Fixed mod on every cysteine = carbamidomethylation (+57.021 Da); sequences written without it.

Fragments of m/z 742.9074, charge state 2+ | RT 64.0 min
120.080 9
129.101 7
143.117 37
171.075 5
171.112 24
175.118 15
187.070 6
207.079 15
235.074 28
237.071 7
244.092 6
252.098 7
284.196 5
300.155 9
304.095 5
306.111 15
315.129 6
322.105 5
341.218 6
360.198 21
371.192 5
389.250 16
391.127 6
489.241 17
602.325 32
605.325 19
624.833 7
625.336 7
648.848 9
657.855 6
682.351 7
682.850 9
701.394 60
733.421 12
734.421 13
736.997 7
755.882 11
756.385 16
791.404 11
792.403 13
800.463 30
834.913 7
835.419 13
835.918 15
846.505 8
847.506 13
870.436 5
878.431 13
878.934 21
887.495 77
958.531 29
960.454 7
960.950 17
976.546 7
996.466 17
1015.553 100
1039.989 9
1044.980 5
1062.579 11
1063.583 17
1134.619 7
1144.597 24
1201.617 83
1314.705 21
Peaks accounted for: 175.12 (y(1)), 360.20 (y(3)), 489.24 (y(4)), 602.33 (y(5)), 701.39 (y(6)), 800.46 (y(7)), 887.50 (y(8)), 958.53 (y(9)), 1015.55 (y(10)), 1144.60 (y(11)), 1201.62 (y(12)), 1314.71 (y(13)), 657.86 (y(13) 2+), 171.11 (b(2)), 284.20 (b(3)), 341.22 (b(4)), 648.85 (y(13)-H2O 2+), 143.12 (a(2)), 187.07 (internal-GE), 244.09 (internal-GEG), 300.16 (internal-LGE), 315.13 (internal-EGQ)
Proposed peptide: AVLGEGASVVLEGQR
Chance of being right: 0.99
Alternative assignments: none in contention
Precursor error: +0.5 ppm
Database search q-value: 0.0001
Source protein: Epimerase protein SDR39U1 chloroplastic (KIW84_074170, A0A9D4ZWI0)
Location: 308-322
Residues whose order the peaks leave open: A1-V2, G13-Q14

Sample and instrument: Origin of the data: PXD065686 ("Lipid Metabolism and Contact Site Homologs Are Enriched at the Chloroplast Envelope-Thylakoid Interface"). Source species: Lathyrus oleraceus. Sample conditions: material: chloroplast membrane fraction; extract: sucrose gradient membrane fraction, in-gel tryptic digest. The protein sample was treated with trypsin for digestion. Acquisition instrument: Orbitrap Eclipse.